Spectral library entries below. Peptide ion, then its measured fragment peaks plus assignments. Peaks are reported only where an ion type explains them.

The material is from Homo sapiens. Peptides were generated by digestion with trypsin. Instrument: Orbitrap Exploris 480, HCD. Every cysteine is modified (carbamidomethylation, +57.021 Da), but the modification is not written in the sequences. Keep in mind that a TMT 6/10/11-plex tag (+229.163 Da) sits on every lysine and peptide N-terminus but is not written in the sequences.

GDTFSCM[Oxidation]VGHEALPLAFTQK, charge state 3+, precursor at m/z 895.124
110.07=100% <H immonium>
120.08=37% <F immonium>
133.04=9% <C(cam) immonium>
230.17=86% <whole tag>
267.11=12% <internal-HE>
376.27=59% <y(1)>
402.22=9% <b(2)>
504.34=19% <y(2)>
605.38=19% <y(3)>
669.30=17% <b(10)^2+>
733.82=26% <b(11)^2+>
752.45=22% <y(4)>
769.34=17% <b(12)^2+>
823.49=22% <y(5)>
897.40=14% <b(6)>
1033.62=90% <y(7)>
1044.44=12% <b(7)>
1143.52=11% <b(8)>
1146.72=10% <y(8)>
1200.53=11% <b(9)>
How sure: 0.99

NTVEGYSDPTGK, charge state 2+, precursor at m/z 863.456
230.17=82% <whole tag>
344.22=19% <b(1)>
376.28=20% <y(1)>
433.30=19% <y(2)>
445.26=19% <b(2)>
544.33=18% <b(3)>
631.40=100% <y(4)>
673.37=25% <b(4)>
730.40=14% <b(5)>
1095.52=28% <b(8)>
How sure: 0.99